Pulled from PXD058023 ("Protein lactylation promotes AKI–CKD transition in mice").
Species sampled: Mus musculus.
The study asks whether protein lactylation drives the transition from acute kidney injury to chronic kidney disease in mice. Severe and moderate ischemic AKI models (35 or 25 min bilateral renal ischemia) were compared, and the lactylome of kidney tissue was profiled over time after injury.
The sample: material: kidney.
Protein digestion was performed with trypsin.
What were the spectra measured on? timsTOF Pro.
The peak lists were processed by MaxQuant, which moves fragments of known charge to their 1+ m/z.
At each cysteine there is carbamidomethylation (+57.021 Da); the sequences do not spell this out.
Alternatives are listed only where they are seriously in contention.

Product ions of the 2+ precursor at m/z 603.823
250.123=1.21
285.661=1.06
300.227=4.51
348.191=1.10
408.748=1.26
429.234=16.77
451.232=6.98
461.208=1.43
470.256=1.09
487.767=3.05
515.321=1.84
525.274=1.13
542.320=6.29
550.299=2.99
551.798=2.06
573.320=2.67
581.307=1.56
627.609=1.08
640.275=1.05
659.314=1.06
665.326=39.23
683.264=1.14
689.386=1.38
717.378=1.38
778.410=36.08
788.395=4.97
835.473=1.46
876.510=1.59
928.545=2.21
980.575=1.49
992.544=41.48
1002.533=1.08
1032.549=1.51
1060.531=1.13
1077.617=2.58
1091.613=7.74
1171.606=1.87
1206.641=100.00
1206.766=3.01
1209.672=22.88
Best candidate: DVK[+86.0368]IDVFER
How sure: very likely
Calculated monoisotopic mass: 1205.6292 Da
Explained intensity: 78%
Bond coverage: 6 of 8
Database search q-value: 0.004
Organism: Mus musculus
Residues whose order the peaks leave open: F7-R9
Explained peaks: b3+ at 429.234 | y3+ at 451.232 | y7-H2O++ at 487.767 | b4+ at 542.320 | y4+ at 550.299 | y5+ at 665.326 | y6+ at 778.410 | y7+ at 992.544 | y8+ at 1091.613 | precursor+ at 1206.641